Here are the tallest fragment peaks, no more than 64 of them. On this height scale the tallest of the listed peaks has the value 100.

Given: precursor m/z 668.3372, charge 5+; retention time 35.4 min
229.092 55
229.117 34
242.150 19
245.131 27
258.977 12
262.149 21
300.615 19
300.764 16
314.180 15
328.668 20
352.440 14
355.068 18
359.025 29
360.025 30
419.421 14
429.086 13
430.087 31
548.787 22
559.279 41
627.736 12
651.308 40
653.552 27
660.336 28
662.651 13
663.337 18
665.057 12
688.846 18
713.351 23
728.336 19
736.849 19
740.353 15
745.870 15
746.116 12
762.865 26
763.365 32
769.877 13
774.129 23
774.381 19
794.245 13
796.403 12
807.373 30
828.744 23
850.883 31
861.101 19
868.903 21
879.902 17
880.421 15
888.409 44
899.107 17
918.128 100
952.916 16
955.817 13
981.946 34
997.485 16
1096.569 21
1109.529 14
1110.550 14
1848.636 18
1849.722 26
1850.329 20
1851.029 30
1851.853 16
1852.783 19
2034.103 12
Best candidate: IMNGGIGGGPPPAKKPEPDAREEQPTGPPAESR
Match probability: 90%
Runners-up: n/a
Calculated mass: 3336.6521 Da; Precursor mass error: -0.7 ppm; Share of listed intensity explained: 35%; Cleavages seen: 15 of 32; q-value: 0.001; From protein: OTU domain-containing protein 7B (OTUD7B, Q6GQQ9)
Ion assignments:
y2: 262.149
y5: 559.279
y6++: 328.668
y7: 713.351
y14++: 762.865
y16++: 868.903
y18++: 981.946
y20+++: 740.353
y22+++: 796.403
y23+++: 828.744
y24+++: 861.101
y26+++: 899.107
y27+++: 918.128
y28+++: 955.817
b2: 245.131
internal-NGG: 229.092
y14++ isotope: 763.365

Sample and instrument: Species: Homo sapiens. Sample details: strain: HEK293; material: cell lysate; extract: GFP-Trap affinity pull-down. Proteins were proteolysed with trypsin. Note that the data were acquired on Q Exactive HF-X with HCD fragmentation.